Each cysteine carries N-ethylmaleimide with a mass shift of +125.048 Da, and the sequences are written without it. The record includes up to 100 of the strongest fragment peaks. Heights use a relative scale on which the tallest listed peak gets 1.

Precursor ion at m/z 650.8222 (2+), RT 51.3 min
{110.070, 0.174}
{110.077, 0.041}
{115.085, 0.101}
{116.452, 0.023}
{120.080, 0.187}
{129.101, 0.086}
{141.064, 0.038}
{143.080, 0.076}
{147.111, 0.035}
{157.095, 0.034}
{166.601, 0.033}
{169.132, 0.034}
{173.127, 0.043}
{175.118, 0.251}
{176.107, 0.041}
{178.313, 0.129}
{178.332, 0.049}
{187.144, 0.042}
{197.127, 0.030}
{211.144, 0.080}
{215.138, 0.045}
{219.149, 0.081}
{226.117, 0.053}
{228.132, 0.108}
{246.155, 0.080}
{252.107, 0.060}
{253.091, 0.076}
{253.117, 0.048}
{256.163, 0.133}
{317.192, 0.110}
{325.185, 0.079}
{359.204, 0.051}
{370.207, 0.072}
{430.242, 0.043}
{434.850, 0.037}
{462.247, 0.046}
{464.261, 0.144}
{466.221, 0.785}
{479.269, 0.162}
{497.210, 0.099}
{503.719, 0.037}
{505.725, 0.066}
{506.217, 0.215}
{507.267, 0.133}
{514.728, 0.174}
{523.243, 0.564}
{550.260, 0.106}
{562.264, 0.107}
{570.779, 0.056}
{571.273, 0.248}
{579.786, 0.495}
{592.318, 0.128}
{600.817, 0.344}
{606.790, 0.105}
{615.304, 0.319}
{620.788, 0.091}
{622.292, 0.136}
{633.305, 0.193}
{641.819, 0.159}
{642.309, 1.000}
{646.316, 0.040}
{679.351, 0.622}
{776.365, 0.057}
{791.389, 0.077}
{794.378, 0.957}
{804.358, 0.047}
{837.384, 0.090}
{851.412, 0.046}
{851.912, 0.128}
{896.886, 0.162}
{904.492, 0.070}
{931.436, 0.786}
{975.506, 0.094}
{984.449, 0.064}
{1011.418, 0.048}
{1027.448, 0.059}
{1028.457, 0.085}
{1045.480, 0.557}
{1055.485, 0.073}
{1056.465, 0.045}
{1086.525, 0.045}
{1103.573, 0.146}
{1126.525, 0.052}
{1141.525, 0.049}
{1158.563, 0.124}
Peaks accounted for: H immonium = 110.070; a2 = 115.085; F immonium = 120.080; b2 = 143.080; y1 = 175.118; int. LN = 228.132; y2 = 246.155; int. NH = 252.107; int. HD = 253.091; b3 = 256.163; y3 = 317.192; b4 = 370.207; y4 = 464.261; y8^2 = 466.221; a5 = 479.269; b5 = 507.267; y9-17^2 = 514.728; y9^2 = 523.243; y10-18^2 = 570.779; y10-17^2 = 571.273; y10^2 = 579.786; y5 = 592.318; y11-17^2 = 606.790; y11^2 = 615.304; b6 = 622.292; parent-18^2 = 641.819; parent-17^2 = 642.309; y6 = 679.351; y7-18 = 776.365; y7 = 794.378; b8 = 837.384; y8 = 931.436; b9 = 984.449; y9-17 = 1028.457; y9 = 1045.480; b10 = 1055.485; b11 = 1126.525; y10-17 = 1141.525; y10 = 1158.563
Proposed peptide: AALNHDSQFAAR
Certainty: 99%
Modifications: none
Elemental formula: C55H85N19O18
Theoretical neutral mass: 1299.6320 Da
Precursor error: -1.7 ppm
Backbone bonds with an ion: 11 of 11
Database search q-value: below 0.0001
Neutral mass: 1299.630 Da
Peptide ends: one end was not made by the enzyme

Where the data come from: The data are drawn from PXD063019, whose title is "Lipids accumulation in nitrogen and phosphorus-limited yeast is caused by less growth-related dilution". Species listed for the study: Yarrowia lipolytica and Rhodotorula toruloides. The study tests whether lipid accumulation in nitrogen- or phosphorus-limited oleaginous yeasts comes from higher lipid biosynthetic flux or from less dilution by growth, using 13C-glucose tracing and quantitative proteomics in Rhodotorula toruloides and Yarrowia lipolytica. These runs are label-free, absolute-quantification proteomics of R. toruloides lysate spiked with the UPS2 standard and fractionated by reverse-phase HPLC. Sample details: strain: IFO0880; material: cells; method: label-free data-dependent acquisition, Orbitrap Fusion Lumos. Protease for the digest: trypsin. The peptide ions were fragmented by HCD.